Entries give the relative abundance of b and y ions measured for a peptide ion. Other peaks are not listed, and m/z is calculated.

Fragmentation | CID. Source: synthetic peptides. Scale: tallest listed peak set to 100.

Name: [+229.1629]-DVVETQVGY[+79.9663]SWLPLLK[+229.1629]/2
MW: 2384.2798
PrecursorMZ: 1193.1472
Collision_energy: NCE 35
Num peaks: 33
345.197 6 b1
376.276 25 y1
444.266 14 b2
489.360 13 y2
543.334 17 b3
602.444 3 y3
672.377 23 b4
693.375 1 y9 2+
699.497 100 y4
773.424 11 b5
806.939 6 y11 2+
812.581 21 y5
857.463 5 y12 2+
901.483 27 b6
921.984 5 y13 2+
971.518 7 y14 2+
998.660 17 y6
1000.551 46 b7
1021.052 17 y15 2+
1057.573 31 b8
1085.692 19 y7
1300.602 13 b9
1328.722 6 y8
1385.743 32 y9
1387.634 9 b10
1484.812 22 y10
1573.714 12 b11
1612.870 2 y11
1686.798 51 b12
1713.918 17 y12
1842.960 4 y13
1896.935 4 b14
1942.029 5 y14

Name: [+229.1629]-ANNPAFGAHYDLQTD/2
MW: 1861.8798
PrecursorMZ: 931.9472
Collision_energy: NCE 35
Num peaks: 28
301.207 8 b1
415.250 6 b2
529.293 16 b3
555.288 27 b9 2+
583.759 2 y10 2+
591.262 3 y5
626.346 5 b4
636.820 16 b10 2+
667.804 3 y12 2+
694.333 100 b11 2+
697.383 21 b5
750.875 65 b12 2+
754.325 6 y6
781.847 10 y14 2+
814.905 66 b13 2+
844.451 24 b6
865.428 56 b14 2+
891.384 29 y7
901.473 31 b7
962.421 3 y8
972.510 40 b8
1019.443 10 y9
1109.569 26 b9
1166.511 6 y10
1272.632 6 b10
1334.601 11 y12
1387.659 5 b11
1500.743 3 b12

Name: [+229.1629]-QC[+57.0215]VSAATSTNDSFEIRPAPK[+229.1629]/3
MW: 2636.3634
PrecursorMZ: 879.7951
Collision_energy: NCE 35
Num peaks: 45
358.229 8 b1
376.276 9 y1
399.263 2 y5 2+
455.805 18 y6 2+
473.328 30 y2
518.259 12 b2
520.327 2 y7 2+
544.366 2 y3
593.861 3 y8 2+
617.328 13 b3
637.377 100 y9 2+
641.418 28 y4
694.890 2 y10 2+
704.360 10 b4
751.912 3 y11 2+
775.397 12 b5
797.519 7 y5
802.436 8 y12 2+
845.952 10 y13 2+
846.434 26 b6
896.476 12 y14 2+
910.604 7 y6
931.994 15 y15 2+
947.482 11 b7
967.513 10 y16 2+
998.983 19 b16 2+
1011.029 31 y17 2+
1034.514 4 b8
1039.646 4 y7
1047.510 1 b17 2+
1060.563 10 y18 2+
1083.028 6 b18 2+
1131.555 6 b19 2+
1135.562 2 b9
1140.578 29 y19 2+
1186.715 3 y8
1249.604 2 b10
1273.747 8 y9
1364.631 24 b11
1388.774 2 y10
1451.663 1 b12
1502.816 1 y11
1603.864 3 y12
1690.896 2 y13
1727.774 5 b14

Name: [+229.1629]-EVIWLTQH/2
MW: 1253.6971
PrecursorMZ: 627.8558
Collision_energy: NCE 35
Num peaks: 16
249.637 2 y4 2+
284.135 6 y2
342.677 4 y5 2+
359.213 14 b1
385.183 28 y3
399.219 1 y6 2+
458.281 19 b2
498.267 33 y4
571.365 74 b3
684.346 15 y5
757.445 84 b4
797.430 7 y6
870.529 100 b5
896.499 8 y7
971.576 68 b6
1099.635 95 b7

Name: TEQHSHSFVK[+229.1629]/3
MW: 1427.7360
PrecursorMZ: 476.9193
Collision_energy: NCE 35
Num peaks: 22
231.098 16 b2
238.176 5 y2 2+
248.611 39 b4 2+
292.127 2 b5 2+
311.710 5 y3 2+
355.226 9 y4 2+
359.156 18 b3
360.657 16 b6 2+
376.276 100 y1
404.173 54 b7 2+
423.755 16 y5 2+
467.271 86 y6 2+
496.215 14 b4
527.241 68 b9 2+
535.801 34 y7 2+
583.247 30 b5
599.830 61 y8 2+
622.413 34 y3
664.351 5 y9 2+
709.445 21 y4
720.306 14 b6
807.338 4 b7